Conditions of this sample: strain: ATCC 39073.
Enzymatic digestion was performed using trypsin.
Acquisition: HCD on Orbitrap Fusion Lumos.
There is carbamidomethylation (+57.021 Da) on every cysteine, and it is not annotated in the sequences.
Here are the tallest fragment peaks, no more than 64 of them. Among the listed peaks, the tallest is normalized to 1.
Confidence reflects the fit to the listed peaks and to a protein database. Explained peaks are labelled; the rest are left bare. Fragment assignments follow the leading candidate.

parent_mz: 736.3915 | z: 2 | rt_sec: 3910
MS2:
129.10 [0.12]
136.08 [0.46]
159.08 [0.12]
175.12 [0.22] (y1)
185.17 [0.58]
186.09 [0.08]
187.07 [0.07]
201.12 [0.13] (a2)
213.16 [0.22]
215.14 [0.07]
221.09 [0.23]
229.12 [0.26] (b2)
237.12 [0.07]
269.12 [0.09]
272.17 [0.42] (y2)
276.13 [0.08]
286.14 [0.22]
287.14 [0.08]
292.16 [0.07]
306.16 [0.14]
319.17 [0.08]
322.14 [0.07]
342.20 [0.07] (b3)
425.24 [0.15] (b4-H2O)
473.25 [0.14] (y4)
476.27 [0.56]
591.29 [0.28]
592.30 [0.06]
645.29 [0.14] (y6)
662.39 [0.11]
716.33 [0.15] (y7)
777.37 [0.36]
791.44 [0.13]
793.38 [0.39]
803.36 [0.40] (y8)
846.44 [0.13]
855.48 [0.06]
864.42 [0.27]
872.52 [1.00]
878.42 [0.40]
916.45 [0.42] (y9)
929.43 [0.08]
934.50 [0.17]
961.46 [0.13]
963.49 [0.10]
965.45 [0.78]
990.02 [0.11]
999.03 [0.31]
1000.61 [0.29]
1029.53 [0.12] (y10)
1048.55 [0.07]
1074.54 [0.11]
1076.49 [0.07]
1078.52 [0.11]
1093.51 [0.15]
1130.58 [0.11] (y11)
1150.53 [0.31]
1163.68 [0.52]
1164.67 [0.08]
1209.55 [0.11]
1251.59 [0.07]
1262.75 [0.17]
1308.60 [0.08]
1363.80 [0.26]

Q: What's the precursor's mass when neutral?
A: By the relation M = (m/z − 1.00728) × 2, M is 1470.768 Da.

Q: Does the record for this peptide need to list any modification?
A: No modifications to list.

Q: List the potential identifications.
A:
1. VELTILSAGDSNPR (near certain)
Probable second peptide in the scan: YGTGQSTWDGIMR (2+), giving b2 = 221.09, y2 = 306.16, b3 = 322.14, y4 = 476.27, y5 = 591.29, y6 = 777.37, y7 = 878.42, y8 = 965.45, y9 = 1093.51, y10 = 1150.53, y11 = 1251.59, y12 = 1308.60